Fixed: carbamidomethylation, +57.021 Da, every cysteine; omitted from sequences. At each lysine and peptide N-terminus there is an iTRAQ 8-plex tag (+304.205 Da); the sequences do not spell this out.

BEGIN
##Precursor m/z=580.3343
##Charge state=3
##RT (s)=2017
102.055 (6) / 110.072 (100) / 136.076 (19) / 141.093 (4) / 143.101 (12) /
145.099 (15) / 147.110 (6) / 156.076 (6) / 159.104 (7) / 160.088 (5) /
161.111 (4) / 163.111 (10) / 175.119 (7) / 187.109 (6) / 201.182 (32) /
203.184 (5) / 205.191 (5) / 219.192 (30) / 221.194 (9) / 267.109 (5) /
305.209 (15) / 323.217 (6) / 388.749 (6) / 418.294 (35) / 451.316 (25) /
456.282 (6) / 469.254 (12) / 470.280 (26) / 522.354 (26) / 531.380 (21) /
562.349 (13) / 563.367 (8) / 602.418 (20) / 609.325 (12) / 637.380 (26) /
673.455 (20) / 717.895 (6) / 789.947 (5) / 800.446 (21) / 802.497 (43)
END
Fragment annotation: 110.072 = immonium H; 802.497 = b5; 418.294 = b1; 470.280 = b6²⁺; 637.380 = y3; 522.354 = y2; 451.316 = y1; 800.446 = y4; 531.380 = b2; 673.455 = b4; 602.418 = b3; 136.076 = immonium Y; 305.209 = intact tag; 469.254 = y5²⁺; 609.325 = b8²⁺; 102.055 = immonium E; 267.109 = int. EH
Candidates:
#1 LIAAEHYDAK	0.99
Chemical formula: C65[13C]14H127N19[15N]2O22
Monoisotopic mass: 1737.9875 Da
Precursor mass error: -3.7 ppm
Share of listed intensity explained: 67%
Cleavages seen: 9 of 9
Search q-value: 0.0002
Stretches of unproven order: none

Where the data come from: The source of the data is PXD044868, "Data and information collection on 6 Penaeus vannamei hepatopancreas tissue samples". Derived from Penaeus vannamei. Sample details: material: hepatopancreas; treatment: white spot syndrome virus infection; time: 12 h post infection. The peptides come from proteins digested with trypsin. MS instrument: Q Exactive HF.